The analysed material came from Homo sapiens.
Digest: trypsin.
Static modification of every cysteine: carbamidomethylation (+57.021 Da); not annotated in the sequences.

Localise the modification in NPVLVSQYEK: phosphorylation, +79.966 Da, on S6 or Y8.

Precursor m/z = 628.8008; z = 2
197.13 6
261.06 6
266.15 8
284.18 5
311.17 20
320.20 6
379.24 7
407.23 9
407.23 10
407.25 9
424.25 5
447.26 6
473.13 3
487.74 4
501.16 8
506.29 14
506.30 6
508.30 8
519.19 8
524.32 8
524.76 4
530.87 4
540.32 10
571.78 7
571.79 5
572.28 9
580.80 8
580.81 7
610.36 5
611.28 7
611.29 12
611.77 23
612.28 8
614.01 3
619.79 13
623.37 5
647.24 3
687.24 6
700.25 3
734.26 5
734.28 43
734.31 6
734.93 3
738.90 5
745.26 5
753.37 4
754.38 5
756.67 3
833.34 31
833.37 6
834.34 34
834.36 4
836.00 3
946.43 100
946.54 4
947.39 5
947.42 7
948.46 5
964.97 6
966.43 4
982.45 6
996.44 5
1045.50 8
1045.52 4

site: Y8 | peptide: NPVLVSQY[+79.9663]EK. The site that agrees with y3 at 519.19, b6 at 610.36 and y4 at 647.24 is Y8 and not S6.

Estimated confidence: 99%
Peaks accounted for: {"197.13": "int(PV)", "311.17": "b3", "407.23": "b4-17", "424.25": "b4", "506.30": "b5-17", "519.19": "y3", "571.78": "y9(2+)", "572.28": "y9(2+) M+1", "610.36": "b6", "619.79": "precursor-18(2+)", "647.24": "y4", "734.28": "y5", "833.34": "y6", "946.43": "y7", "1045.50": "y8"}